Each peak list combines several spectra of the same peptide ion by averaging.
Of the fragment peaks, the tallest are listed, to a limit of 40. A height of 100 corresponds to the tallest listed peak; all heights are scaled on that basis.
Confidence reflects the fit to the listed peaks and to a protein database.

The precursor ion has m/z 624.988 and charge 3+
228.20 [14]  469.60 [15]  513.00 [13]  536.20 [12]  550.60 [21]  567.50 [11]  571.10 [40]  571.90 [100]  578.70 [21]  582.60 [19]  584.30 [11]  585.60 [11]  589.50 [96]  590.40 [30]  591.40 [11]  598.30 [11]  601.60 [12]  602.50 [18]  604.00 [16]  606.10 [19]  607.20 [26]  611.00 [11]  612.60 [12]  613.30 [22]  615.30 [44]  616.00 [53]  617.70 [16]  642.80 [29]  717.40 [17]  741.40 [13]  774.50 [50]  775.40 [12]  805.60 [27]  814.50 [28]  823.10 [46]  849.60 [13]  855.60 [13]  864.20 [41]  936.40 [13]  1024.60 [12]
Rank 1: LDHPSEAVSYGQPVFVK (99%)
Molecular formula: C86H129N21O26
Monoisotopic mass: 1871.9418 Da
Matched intensity: 48%
Protein match: Pre-mRNA-splicing factor ATP-dependent RNA helicase prp22 (prp22, O42643)
Ions assigned:
228.20 [14] [y(2)-H2O]  469.60 [15] [y(8)²⁺]  513.00 [13] [y(9)²⁺]  536.20 [12] [unassigned]  550.60 [21] [b(10)²⁺]  567.50 [11] [unassigned]  571.10 [40] [unassigned]  571.90 [100] [unassigned]  578.70 [21] [b(11)²⁺]  582.60 [19] [unassigned]  584.30 [11] [unassigned]  585.60 [11] [unassigned]  589.50 [96] [y(5)]  590.40 [30] [y(5) isotope]  591.40 [11] [unassigned]  598.30 [11] [y(11)²⁺]  601.60 [12] [unassigned]  602.50 [18] [unassigned]  604.00 [16] [unassigned]  606.10 [19] [unassigned]  607.20 [26] [unassigned]  611.00 [11] [unassigned]  612.60 [12] [unassigned]  613.30 [22] [unassigned]  615.30 [44] [unassigned]  616.00 [53] [unassigned]  617.70 [16] [unassigned]  642.80 [29] [b(12)²⁺]  717.40 [17] [y(6)]  741.40 [13] [unassigned]  774.50 [50] [y(7)]  775.40 [12] [y(7) isotope]  805.60 [27] [b(15)-H2O²⁺]  814.50 [28] [unassigned]  823.10 [46] [y(15)²⁺]  849.60 [13] [b(8)]  855.60 [13] [unassigned]  864.20 [41] [b(16)²⁺]  936.40 [13] [b(9)]  1024.60 [12] [y(9)]

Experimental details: The sample was obtained from Schizosaccharomyces pombe. Precursor fragmentation: CID. Fragment tolerance: 0.5 m/z.